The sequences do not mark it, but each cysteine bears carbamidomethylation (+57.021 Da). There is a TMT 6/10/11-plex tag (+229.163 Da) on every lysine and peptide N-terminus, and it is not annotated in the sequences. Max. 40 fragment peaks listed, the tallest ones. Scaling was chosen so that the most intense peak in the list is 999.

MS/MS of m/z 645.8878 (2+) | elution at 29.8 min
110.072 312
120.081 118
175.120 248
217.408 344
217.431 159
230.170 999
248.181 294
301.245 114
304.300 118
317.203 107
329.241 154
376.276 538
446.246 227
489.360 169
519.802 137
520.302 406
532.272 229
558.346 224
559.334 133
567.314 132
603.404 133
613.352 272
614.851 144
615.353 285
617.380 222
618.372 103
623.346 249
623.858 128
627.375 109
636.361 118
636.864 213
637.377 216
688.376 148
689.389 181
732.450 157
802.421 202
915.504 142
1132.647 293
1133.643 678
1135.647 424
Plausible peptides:
- SELENIK [moderate, 80%]
- SEIENIK [very low, 15%]
Explained peaks under the best match: y1 376.276 | y2 489.360 | y3 603.404 | y4 732.450 | b1 317.203 | b2 446.246 | b3 559.334 | b4 688.376 | b5 802.421 | b6 915.504 | precursor-17(2+) 637.377 | cleaved tag 230.170

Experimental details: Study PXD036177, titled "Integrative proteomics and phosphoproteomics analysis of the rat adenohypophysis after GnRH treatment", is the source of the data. Organism(s): Rattus norvegicus. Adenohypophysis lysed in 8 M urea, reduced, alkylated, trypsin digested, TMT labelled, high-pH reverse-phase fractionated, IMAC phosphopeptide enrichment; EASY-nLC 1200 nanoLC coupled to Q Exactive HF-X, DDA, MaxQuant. Sample conditions: material: adenohypophysis; multiplexed conditions: negative control and GnRH (gonadorelin) treated. For digestion, trypsin was used. Fragmentation type: HCD.